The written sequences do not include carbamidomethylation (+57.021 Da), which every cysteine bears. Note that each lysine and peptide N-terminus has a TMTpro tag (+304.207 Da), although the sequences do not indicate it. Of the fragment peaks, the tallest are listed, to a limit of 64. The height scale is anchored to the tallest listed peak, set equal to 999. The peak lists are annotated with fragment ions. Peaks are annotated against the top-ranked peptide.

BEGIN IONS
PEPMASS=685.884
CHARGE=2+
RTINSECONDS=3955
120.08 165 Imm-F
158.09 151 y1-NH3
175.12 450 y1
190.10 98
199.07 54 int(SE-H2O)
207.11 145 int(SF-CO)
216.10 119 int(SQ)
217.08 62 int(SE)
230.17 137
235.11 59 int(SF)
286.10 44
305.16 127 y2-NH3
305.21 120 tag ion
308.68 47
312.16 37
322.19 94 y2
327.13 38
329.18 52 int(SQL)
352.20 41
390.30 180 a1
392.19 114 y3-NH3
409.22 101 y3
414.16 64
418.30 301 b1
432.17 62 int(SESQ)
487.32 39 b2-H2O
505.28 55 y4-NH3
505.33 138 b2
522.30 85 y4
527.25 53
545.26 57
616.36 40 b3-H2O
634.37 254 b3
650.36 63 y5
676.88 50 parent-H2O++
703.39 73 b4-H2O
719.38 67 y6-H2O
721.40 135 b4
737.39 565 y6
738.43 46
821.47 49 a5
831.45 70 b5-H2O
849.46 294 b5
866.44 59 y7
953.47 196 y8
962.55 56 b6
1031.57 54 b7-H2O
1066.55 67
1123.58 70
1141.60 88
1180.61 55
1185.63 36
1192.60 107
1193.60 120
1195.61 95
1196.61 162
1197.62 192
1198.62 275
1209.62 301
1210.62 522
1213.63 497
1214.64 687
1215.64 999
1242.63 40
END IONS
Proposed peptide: LSESQLSFR, near certain, 99%
Elemental formula: C54[13C]7H100N14[15N]2O19 | Theoretical neutral mass: 1369.7526 Da | Bond coverage: 8 of 8 | Protein: RNA-binding protein 14 (Rbm14, Q8C2Q3) | Protein positions: 617-625 | Precursor neutral mass: 1369.753 Da

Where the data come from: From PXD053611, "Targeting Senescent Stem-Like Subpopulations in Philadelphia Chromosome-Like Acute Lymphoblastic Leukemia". The specimen is from Mus musculus. Conditions of this sample: run type: fraction series; material: leukemia cells from xenograft; health: CRLF2-rearranged Ph-like B-cell acute lymphoblastic leukemia; treatment: ruxolitinib in vivo; extract: TiO2 phosphopeptide enrichment; mixed channels: ruxolitinib 0, 3, 7, 28, 56 days in two xenograft models; fraction: 16. The peptides come from proteins digested with trypsin. The peptide ions were fragmented by HCD; the mass spectrometer was Q Exactive HF.